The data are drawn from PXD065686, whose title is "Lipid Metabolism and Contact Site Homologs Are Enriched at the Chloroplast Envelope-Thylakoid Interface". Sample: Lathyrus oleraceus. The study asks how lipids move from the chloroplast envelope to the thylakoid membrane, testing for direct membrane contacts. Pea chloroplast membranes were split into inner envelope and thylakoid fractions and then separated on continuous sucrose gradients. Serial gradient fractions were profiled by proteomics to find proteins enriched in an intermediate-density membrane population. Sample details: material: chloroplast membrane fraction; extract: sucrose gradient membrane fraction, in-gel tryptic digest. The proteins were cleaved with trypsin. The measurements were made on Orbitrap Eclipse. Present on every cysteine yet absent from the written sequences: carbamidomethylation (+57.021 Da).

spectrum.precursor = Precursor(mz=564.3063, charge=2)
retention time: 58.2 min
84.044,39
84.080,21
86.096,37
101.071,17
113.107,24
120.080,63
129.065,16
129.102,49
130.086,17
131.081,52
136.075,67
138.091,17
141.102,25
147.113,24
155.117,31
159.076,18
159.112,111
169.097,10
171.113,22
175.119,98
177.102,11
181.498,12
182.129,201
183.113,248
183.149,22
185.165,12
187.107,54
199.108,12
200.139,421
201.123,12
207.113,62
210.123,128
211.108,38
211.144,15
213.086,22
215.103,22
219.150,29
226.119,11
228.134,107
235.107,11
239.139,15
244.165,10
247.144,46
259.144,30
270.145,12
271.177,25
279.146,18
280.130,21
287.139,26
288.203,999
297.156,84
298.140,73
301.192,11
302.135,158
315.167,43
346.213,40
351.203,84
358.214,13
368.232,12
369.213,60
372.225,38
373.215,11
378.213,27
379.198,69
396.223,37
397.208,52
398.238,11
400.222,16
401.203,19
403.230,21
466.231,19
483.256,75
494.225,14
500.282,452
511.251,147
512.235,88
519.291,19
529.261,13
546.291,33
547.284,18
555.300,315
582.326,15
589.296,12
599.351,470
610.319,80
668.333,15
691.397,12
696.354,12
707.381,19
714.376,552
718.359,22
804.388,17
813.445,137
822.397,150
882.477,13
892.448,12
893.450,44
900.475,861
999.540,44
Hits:
- QVSVDVPDIR	near certain
Molecular formula: C48H82N14O17
Matched intensity: 75%
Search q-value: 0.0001
Neutral mass: 1126.598 Da
Interpreted peaks:
- y2, 288.203
- y8, 900.475
- y6, 714.376
- y5, 599.351
- y4, 500.282
- a2, 200.139
- precursor-H2O++, 555.300
- int. SVD, 302.135
- b8-H2O, 822.397
- b5-H2O, 511.251
- y7, 813.445
- b2-H2O, 210.123
- int. VS-CO, 159.112
- b2, 228.134
- y1, 175.119
- b5-NH3, 512.235
- b3-H2O, 297.156
- b6-H2O, 610.319
- y4-NH3, 483.256
- b3-NH3, 298.140
- int. VS, 187.107
- b4-NH3, 397.208
- y9, 999.540
- b3, 315.167
- immonium Q-NH3, 84.044
- b2-NH3, 211.108
- b4-H2O, 396.223
- immonium L/I, 86.096
- y2-NH3, 271.177
- int. PD, 213.086
- int. VD, 215.103
- y3, 403.230
- int. VSVD, 401.203
- a1, 101.071
- y5-NH3, 582.326
- b5, 529.261
- int. VS-H2O, 169.097